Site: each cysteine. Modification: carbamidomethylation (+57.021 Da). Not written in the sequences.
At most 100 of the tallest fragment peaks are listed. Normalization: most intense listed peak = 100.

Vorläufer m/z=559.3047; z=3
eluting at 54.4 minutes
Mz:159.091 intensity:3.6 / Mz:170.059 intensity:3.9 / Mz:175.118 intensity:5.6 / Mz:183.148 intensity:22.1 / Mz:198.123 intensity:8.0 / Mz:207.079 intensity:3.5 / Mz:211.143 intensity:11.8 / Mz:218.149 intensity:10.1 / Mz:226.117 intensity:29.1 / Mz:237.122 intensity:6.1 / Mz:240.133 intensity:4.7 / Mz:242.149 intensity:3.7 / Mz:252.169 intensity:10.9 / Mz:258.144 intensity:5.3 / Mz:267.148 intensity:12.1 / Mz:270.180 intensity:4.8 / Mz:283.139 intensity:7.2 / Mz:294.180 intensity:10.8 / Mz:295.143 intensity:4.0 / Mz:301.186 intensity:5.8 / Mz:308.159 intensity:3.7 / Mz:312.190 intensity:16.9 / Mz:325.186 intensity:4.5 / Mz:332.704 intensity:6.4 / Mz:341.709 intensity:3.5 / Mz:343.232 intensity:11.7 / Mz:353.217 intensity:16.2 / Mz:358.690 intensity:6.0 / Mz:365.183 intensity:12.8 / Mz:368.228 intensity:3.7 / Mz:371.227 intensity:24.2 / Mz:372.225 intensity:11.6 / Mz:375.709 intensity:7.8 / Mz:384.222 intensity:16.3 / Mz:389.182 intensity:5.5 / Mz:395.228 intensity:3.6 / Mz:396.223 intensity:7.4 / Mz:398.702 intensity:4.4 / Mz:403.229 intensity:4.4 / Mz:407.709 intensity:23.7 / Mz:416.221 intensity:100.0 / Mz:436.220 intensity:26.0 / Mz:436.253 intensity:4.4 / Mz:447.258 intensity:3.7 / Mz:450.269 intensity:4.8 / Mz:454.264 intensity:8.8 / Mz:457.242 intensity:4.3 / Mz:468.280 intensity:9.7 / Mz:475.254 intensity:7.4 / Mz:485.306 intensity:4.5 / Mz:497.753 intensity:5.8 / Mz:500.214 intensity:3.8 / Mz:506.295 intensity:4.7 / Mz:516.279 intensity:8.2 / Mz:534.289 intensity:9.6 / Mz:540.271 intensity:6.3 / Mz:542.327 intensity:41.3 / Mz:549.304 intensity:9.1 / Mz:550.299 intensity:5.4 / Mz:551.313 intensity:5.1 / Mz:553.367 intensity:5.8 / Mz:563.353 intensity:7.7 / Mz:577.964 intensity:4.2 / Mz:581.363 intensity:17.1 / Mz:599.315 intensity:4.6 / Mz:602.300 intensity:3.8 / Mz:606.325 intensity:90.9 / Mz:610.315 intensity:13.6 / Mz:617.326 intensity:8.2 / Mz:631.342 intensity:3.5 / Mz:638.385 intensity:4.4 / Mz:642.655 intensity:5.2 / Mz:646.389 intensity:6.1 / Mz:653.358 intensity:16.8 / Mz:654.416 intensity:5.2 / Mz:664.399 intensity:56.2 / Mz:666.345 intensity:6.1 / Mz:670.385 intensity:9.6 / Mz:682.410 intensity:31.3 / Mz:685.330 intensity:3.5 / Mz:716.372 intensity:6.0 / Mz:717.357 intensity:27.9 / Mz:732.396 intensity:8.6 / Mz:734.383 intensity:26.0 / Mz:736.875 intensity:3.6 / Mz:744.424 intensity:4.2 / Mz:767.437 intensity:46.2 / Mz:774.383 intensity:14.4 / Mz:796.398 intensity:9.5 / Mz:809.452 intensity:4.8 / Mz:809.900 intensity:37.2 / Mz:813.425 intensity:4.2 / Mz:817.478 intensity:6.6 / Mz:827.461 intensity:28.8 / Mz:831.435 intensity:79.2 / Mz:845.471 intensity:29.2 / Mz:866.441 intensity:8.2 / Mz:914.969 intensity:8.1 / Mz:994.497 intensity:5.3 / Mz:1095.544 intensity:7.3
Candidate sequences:
- (+27.99)-KLTPITYPQGLAM(+15.99)AK | 0.65
- K(+27.99)LTPITYPQGLAM(+15.99)AK | 0.25
Protein match: Ras-related C3 botulinum toxin substrate 1 (Rac1, P63001)
Position in protein: 133-147
Precursor neutral mass: 1674.892 Da
What each peak is under the best match: 183.148 (int(PI-CO)), 198.123 (int(PQ-CO)), 211.143 (int(PI)), 218.149 (y2), 226.117 (int(PQ)), 242.149 (int(GLA)), 252.169 (b2-H2O), 270.180 (b2), 283.139 (int(PQG)), 294.180 (int(LTP-H2O)), 301.186 (y3-CH4SO), 312.190 (int(LTP)), 332.704 (b6-H2O(2+)), 341.709 (b6(2+)), 343.232 (a3), 353.217 (b3-H2O), 365.183 (y3), 371.227 (b3), 372.225 (y4-CH4SO), 384.222 (y8-CH4SO(2+)), 389.182 (int(YPQ)), 396.223 (int(PQGL)), 407.709 (y8-NH3(2+)), 416.221 (y8(2+)), 436.220 (y4), 450.269 (b4-H2O), 468.280 (b4), 475.254 (int(PITY)), 485.306 (y5-CH4SO), 497.753 (y9(2+)), 542.327 (y6-CH4SO), 549.304 (y5), 553.367 (a5), 563.353 (b5-H2O), 581.363 (b5), 606.325 (y6), 654.416 (a6), 664.399 (b6-H2O), 670.385 (y7-CH4SO), 682.410 (b6), 717.357 (y7-NH3), 734.383 (y7), 767.437 (y8-CH4SO), 817.478 (a7), 827.461 (b7-H2O), 831.435 (y8), 845.471 (b7), 994.497 (y9), 1095.544 (y10)

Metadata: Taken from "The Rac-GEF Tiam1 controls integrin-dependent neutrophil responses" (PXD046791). The sample was obtained from Mus musculus. Sample conditions: material: neutrophils; treatment: fMLP; bait GST-Rac1-G15A; extract: GST-Rac1-G15A pull-down, high-pH reversed-phase fractions. The proteins underwent trypsin digestion. How were the spectra acquired? On Orbitrap Fusion Lumos, using HCD.